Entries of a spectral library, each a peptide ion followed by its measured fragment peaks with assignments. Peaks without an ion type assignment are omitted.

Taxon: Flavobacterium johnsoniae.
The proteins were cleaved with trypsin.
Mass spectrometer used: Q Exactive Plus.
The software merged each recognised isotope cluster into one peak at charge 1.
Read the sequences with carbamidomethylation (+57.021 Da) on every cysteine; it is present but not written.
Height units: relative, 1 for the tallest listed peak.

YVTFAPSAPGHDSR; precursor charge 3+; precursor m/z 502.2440
  110.072  0.09 = imm H
  120.081  0.08 = imm F
  136.076  0.77 = imm Y
  141.102  0.03 = int. AP-CO
  167.081  0.06 = int. PS-H2O
  169.097  0.03 = int. AP
  175.119  0.04 = y1
  185.092  0.05 = int. PS
  201.124  0.03 = int. VT
  221.129  0.34 = int. TF-CO
  235.144  0.65 = a2
  238.119  0.15 = int. APS-H2O
  249.124  0.26 = int. TF
  256.129  0.09 = int. APS
  262.151  0.25 = y2
  263.138  0.17 = b2
  320.160  0.08 = int. TFA
  346.176  0.05 = b3-H2O
  364.187  0.04 = b3
  377.178  0.03 = y3
  407.168  0.05 = int. PGHD
  514.238  0.05 = y4
  571.258  0.07 = y5
  668.311  0.90 = y6
  739.348  0.21 = y7
  826.381  0.29 = y8
  905.422  0.05 = y9-H2O
  923.434  1.00 = y9
  994.471  0.25 = y10
P(correct): 0.99

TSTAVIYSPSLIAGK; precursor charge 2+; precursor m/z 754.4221
  129.101  0.16 = y1-H2O
  136.075  0.19 = imm Y
  147.113  0.18 = y1
  171.076  0.11 = b2-H2O
  189.085  0.12 = b2
  254.148  0.10 = int. TAV-H2O
  272.124  0.24 = b3-H2O
  272.158  0.23 = int. TAV
  275.170  0.22 = y3
  343.159  0.34 = b4-H2O
  361.170  0.29 = b4
  388.256  0.16 = y4
  432.246  0.07 = a5
  442.226  0.13 = b5-H2O
  460.238  0.23 = b5
  651.873  0.07 = y13-NH3++
  685.424  0.45 = y7
  772.452  0.38 = y8
  935.510  0.89 = y9
  1048.604  1.00 = y10
  1147.659  0.30 = y11
P(correct): 0.99

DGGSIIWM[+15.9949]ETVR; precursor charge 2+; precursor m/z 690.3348
  159.091  0.10 = imm W
  173.055  0.13 = b2
  230.076  0.20 = b3
  299.098  0.57 = b4-H2O
  317.106  0.43 = b4
  412.182  0.20 = b5-H2O
  430.194  0.13 = b5
  651.313  0.18 = y5
  773.392  0.58 = y6-CH4SO
  837.385  1.00 = y6
  886.475  0.85 = y7-CH4SO
  950.463  0.39 = y7
  1063.541  0.09 = y8
P(correct): 0.99

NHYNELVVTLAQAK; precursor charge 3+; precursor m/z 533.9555
  129.102  0.38 = y1-H2O
  136.075  0.36 = imm Y
  147.112  0.23 = y1
  200.140  0.15 = y2-H2O
  201.123  0.21 = y2-NH3
  252.109  0.15 = b2
  417.245  0.39 = y4
  530.330  0.23 = y5
  631.375  0.66 = y6
  658.254  1.00 = b5
  730.443  0.53 = y7
  771.344  0.60 = b6
  870.408  0.22 = b7
P(correct): 0.99